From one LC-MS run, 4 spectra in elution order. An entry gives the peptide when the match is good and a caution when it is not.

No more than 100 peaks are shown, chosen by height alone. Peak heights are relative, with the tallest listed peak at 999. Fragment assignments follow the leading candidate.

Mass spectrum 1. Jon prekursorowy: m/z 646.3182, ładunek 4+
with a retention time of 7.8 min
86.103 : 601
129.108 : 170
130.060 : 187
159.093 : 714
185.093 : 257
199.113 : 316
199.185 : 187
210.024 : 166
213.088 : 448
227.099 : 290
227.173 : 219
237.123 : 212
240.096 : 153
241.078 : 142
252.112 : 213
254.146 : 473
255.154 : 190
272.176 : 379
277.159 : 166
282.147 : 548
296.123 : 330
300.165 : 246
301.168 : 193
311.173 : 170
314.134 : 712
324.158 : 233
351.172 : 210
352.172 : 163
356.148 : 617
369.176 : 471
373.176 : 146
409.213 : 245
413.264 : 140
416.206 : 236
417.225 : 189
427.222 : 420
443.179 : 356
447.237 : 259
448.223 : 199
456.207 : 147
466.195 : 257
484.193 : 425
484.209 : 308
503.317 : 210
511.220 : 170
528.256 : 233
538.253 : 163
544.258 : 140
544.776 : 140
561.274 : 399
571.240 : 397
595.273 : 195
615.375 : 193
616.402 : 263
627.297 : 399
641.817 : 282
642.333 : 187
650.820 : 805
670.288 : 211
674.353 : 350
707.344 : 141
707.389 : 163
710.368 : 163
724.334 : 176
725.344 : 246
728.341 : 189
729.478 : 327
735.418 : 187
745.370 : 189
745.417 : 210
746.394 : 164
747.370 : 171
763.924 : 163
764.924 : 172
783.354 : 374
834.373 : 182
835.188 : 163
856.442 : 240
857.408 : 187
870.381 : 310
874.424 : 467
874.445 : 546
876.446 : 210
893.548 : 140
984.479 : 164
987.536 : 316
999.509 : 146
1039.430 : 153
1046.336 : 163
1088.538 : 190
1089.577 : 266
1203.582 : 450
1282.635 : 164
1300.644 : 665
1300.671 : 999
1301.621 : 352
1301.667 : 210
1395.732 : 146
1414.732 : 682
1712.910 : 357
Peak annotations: 447.237 (y3 +HYK), 561.274 (y4 +N), 674.353 (y5 +I), 874.445 (y7 +EA), 987.536 (y8 +I), 1203.582 (y10 +DT), 1300.644 (y11 +P), 650.820 (y11^2), 763.924 (y13^2 +LL), 1712.910 (y14 +W), 870.381 (b7), 1282.635 (b10 +WLL), 544.258 (y4-NH3), 856.442 (y7-H2O), 857.408 (y7-NH3), 1395.732 (y12-H2O), 282.147 (b2-H2O), 369.176 (b3-H2O), 595.273 (b5-H2O), 1039.430 (b8-NH3), 641.817 (precursor-H2O^4), 296.123 (internal-SPE-H2O), 314.134 (internal-SPE), 356.148 (internal-PEE), 427.222 (internal-LSPE), 443.179 (internal-SPEE), 528.256 (internal-INHY), 627.297 (internal-PDTIEA), 670.288 (internal-PEEQW), 159.093 (immonium W)
ID: (cam)-ELSPEEQWLLPDTIEAINHYK
Est. probability: 35%
Other contenders: E(cam)LSPEEQWLLPDTIEAINHYK, 35%

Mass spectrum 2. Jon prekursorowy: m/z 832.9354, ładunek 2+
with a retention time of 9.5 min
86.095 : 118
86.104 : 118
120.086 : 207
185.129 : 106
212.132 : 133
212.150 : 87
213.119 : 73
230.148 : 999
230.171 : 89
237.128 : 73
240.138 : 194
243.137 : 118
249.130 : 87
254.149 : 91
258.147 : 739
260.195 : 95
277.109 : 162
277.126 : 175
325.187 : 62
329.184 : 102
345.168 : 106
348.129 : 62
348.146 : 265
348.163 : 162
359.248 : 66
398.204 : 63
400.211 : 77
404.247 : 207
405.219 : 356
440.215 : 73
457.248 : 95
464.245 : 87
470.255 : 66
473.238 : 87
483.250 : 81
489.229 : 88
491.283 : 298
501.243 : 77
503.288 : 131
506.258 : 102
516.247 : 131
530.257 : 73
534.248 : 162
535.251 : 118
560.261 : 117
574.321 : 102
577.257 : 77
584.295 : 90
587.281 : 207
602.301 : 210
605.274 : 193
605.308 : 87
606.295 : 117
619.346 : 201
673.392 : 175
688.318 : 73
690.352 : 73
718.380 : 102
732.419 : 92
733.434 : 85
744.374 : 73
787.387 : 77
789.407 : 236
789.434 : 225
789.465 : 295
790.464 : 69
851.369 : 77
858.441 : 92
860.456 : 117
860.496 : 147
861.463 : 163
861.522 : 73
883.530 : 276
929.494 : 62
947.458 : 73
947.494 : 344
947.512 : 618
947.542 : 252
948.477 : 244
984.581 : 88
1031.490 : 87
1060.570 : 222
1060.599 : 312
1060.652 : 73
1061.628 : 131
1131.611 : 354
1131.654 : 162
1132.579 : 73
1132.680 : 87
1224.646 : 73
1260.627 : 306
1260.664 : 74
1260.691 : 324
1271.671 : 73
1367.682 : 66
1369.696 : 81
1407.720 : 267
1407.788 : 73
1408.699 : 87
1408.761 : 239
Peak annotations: 260.195 (y2 +LK), 404.247 (y4 +SG), 491.283 (y5 +S), 619.346 (y6 +Q), 732.419 (y7 +L), 789.434 (y8 +G), 860.496 (y9 +A), 947.512 (y10 +S), 1060.599 (y11 +L), 1131.654 (y12 +A), 1260.691 (y13 +E), 1407.720 (y14 +F), 258.147 (b2 +(cam)-SL), 405.219 (b3 +F), 534.248 (b4 +E), 718.380 (b6 +AL), 929.494 (y10-H2O), 240.138 (b2-H2O), 516.247 (b4-H2O), 587.281 (b5-H2O), 787.387 (b7-H2O), 858.441 (b8-H2O), 230.148 (a2), 506.258 (a4), 329.184 (internal-LQS), 86.095 (immonium L/I), 535.251 (b4 iso1)
ID: (cam)-SLFEALSAGLQSSGLK
Est. probability: 65%

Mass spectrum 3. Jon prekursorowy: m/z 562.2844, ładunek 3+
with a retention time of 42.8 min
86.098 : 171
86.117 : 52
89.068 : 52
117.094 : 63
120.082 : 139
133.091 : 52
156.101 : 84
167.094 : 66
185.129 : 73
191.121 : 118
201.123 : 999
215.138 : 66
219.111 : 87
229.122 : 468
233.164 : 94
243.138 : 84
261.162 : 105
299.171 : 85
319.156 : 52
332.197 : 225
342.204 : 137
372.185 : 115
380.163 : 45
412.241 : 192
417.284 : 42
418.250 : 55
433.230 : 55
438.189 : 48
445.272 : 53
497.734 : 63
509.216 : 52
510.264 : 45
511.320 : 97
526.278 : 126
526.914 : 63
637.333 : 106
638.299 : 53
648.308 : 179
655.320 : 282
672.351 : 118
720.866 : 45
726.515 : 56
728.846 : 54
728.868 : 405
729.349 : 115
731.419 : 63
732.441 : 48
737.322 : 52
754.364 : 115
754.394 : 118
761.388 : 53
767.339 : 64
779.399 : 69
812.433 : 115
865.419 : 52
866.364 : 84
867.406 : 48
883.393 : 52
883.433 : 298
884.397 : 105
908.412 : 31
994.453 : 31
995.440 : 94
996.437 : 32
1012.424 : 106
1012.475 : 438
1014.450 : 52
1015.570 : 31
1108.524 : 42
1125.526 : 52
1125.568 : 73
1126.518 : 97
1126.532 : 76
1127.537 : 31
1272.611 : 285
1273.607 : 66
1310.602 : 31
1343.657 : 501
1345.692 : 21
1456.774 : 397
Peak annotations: 412.241 (y3 +H(cam)AK), 526.278 (y4 +N), 655.320 (y5 +E), 754.394 (y6 +V), 883.433 (y7 +E), 1012.475 (y8 +E), 1125.568 (y9 +L), 1272.611 (y10 +F), 1343.657 (y11 +A), 1456.774 (y12 +L), 728.868 (y12^2), 229.122 (b2 +DI), 342.204 (b3 +L), 638.299 (y5-NH3), 319.156 (y5-H2O^2), 865.419 (y7-H2O), 994.453 (y8-H2O), 995.440 (y8-NH3), 497.734 (y8-H2O^2), 1108.524 (y9-NH3), 201.123 (a2), 185.129 (internal-LA), 233.164 (internal-FL-CO), 243.138 (internal-LE), 261.162 (internal-FL), 332.197 (internal-LAF), 509.216 (internal-ENH(cam)A), 86.098 (immonium L/I), 120.082 (immonium F), 996.437 (y8-NH3 iso1), 1273.607 (y10 iso1)
ID: DILAFLEEVENH(cam)AK
Est. probability: 65%
Other contenders: DILAFLEEVENHAK(cam), 10%

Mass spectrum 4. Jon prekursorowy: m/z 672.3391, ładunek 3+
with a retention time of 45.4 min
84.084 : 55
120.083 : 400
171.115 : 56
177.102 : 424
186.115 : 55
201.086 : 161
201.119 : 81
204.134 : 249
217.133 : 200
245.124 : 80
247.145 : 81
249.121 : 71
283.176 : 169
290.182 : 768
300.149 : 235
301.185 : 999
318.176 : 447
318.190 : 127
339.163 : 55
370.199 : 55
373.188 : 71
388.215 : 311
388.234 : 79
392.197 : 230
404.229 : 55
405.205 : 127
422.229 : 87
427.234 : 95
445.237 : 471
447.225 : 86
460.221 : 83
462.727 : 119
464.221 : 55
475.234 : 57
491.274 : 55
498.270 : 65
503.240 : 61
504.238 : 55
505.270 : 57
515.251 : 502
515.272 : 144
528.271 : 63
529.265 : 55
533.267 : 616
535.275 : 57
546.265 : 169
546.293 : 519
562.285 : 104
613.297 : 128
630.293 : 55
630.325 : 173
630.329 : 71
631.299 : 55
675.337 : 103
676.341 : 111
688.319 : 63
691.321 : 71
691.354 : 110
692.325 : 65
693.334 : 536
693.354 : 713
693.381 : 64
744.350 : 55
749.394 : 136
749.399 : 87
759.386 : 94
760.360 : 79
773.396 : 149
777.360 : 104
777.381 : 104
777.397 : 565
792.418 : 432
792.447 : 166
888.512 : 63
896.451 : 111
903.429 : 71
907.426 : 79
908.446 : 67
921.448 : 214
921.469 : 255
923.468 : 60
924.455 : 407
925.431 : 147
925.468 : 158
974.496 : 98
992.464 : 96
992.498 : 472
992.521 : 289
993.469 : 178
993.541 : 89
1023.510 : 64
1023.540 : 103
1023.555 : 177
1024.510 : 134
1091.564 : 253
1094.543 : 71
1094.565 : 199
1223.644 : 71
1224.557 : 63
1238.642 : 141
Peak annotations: 204.134 (y2 +GK), 301.185 (y3 +P), 388.215 (y4 +S), 445.237 (y5 +G), 546.293 (y6 +T), 693.354 (y7 +F), 792.418 (y8 +V), 921.469 (y9 +E), 992.498 (y10 +A), 1091.564 (y11 +V), 1238.642 (y12 +F), 318.176 (b2 +(cam)-FL), 405.205 (b3 +S), 533.267 (b4 +Q), 630.325 (b5 +P), 777.397 (b6 +F), 924.455 (b7 +F), 1023.540 (b8 +V), 1094.565 (b9 +A), 283.176 (y3-H2O), 427.234 (y5-H2O), 528.271 (y6-H2O), 529.265 (y6-NH3), 675.337 (y7-H2O), 676.341 (y7-NH3), 974.496 (y10-H2O), 515.251 (b4-H2O), 613.297 (b5-NH3), 759.386 (b6-H2O), 760.360 (b6-NH3), 907.426 (b7-NH3), 177.102 (a1), 290.182 (a2), 749.394 (a6), 201.086 (internal-AE), 247.145 (internal-FV), 249.121 (internal-FT), 373.188 (internal-QPF), 392.197 (internal-PFF), 447.225 (internal-FVAE), 120.083 (immonium F)
ID: (cam)-FLSQPFFVAEVFTGSPGK
Est. probability: 70%

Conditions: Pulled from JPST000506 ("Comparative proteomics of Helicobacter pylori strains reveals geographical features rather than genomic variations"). Sample details: organism: Helicobacter pylori. Proteins were proteolysed with trypsin.